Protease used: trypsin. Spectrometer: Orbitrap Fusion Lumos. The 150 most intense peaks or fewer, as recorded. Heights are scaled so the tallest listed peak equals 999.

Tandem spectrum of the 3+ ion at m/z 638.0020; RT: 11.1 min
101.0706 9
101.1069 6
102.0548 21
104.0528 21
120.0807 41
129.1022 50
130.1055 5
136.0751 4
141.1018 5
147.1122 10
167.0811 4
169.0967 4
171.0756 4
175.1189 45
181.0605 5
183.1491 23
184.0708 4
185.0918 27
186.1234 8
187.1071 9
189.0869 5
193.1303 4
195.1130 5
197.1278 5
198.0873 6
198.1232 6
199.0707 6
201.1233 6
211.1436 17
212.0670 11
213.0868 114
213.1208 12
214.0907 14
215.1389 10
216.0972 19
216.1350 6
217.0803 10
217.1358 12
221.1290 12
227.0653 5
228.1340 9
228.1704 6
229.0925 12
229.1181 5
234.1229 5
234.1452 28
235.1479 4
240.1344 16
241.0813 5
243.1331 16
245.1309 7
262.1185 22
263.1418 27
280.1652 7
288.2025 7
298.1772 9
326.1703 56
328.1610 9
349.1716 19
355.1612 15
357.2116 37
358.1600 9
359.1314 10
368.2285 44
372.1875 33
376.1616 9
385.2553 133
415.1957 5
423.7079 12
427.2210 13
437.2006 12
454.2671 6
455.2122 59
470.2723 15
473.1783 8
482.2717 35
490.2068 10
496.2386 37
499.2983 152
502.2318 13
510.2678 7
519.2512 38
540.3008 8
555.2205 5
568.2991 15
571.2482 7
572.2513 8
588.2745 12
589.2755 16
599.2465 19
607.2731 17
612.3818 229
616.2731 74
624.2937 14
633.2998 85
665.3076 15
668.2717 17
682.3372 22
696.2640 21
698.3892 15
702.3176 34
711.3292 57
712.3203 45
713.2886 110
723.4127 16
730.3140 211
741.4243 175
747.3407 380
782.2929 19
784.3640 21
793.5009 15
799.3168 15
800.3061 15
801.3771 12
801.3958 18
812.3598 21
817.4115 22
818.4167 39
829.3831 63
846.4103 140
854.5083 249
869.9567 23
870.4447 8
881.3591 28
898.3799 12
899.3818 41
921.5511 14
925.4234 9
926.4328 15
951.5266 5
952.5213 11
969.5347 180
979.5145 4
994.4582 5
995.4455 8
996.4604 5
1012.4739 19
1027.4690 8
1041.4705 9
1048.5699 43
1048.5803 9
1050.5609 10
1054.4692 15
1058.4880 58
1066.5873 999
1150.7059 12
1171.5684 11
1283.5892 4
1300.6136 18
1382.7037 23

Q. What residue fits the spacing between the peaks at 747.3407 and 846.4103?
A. Taking the difference yields 99.0696, in agreement with valine (V), residue mass 99.0684.

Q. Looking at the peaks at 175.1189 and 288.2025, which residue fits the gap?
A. A gap of 113.0836 fits leucine or isoleucine (L/I), residue mass 113.0841.

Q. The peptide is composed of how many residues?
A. 16 residues.

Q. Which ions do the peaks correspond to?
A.
ion	m/z
y1	175.1189
y2	288.2025
y3	385.2553
y3^2	193.1303
y4	499.2983
y5	612.3818
y6	741.4243
y7	854.5083
y8	969.5347
y9	1066.5873
b3	372.1875
b4	519.2512
b5	633.2998
b6	747.3407
b7	846.4103
b7^2	423.7079
b9	1058.4880
b10	1171.5684
b11	1300.6136
y3-17	368.2285
y4-17	482.2717
y6-18	723.4127
y8-18	951.5266
y9-18	1048.5699
b2-18	240.1344
b3-17	355.1612
b4-17	502.2318
b5-17	616.2731
b6-17	730.3140
b7-17	829.3831
b7-17^2	415.1957
b8-17	926.4328
b9-17	1041.4705
b11-17	1283.5892
a1	101.1069
a7	818.4167
PI-28 internal	183.1491
PD-28 internal	185.0918
VP internal	197.1278
DL-28 internal	201.1233
PI internal	211.1436
PD internal	213.0868
LE-28 internal	215.1389
LN internal	228.1340
NN internal	229.0925
DL internal	229.1181
NF-28 internal	234.1229
LE internal	243.1331
NF internal	262.1185
PDL internal	326.1703
NNV internal	328.1610
DLE internal	358.1600
NFN internal	376.1616
PDLE internal	455.2122
NFNN internal	490.2068
PDLEL internal	568.2991
PDLELN internal	682.3372
Imm-E	102.0548
Imm-F	120.0807
PD internal M+1	214.0907

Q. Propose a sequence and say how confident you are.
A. KENFNNVPDLELNPIR (confidence 0.99)
Likely interfering peptide: KVEPPFKPLLQSEEDVSQFDSK [z=4] - y1 147.1122, b2 228.1704, y2 234.1452, y3 349.1716, b3 357.2116, b4 454.2671, y4 496.2386, y5 624.2937, b6 698.3892, y6 711.3292, y8 925.4234, y9 1054.4692